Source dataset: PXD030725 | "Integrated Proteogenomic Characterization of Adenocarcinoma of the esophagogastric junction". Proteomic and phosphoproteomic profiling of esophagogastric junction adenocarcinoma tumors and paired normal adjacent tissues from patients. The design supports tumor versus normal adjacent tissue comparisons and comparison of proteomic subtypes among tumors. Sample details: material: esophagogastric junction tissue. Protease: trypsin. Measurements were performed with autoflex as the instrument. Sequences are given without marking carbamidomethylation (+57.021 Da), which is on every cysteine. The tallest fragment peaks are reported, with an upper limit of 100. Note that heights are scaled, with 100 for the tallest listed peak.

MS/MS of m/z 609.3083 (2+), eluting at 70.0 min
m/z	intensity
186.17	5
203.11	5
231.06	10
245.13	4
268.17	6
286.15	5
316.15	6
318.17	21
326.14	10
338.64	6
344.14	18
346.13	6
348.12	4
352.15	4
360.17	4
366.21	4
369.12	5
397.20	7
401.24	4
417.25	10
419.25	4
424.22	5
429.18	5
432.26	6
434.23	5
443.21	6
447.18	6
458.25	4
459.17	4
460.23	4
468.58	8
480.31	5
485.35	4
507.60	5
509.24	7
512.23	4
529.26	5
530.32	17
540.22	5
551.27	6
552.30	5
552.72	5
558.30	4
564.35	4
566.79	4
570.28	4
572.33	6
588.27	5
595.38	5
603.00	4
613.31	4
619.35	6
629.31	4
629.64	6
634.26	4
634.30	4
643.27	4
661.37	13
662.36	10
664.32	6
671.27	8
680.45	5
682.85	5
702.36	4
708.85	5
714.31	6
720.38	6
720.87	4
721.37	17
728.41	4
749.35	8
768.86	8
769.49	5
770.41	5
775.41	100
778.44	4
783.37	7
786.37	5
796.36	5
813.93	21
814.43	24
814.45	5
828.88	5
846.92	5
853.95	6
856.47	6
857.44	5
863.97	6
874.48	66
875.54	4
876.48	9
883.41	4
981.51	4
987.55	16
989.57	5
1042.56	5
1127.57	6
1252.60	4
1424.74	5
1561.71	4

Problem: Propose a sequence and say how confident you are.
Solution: N[+0.9840]DIVNMLVGNK, probability 95%

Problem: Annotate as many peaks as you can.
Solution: {"b2": 231.06, "a3": 316.15, "y3": 318.17, "b3-H2O": 326.14, "b3": 344.14, "y4": 417.25, "b4": 443.21, "y5": 530.32, "b5-NH3": 540.22, "y6": 661.37, "b6-NH3": 671.27, "y7": 775.41, "b7-H2O": 783.37, "y8-NH3": 857.44, "y8": 874.48, "b8-NH3": 883.41, "y9": 987.55}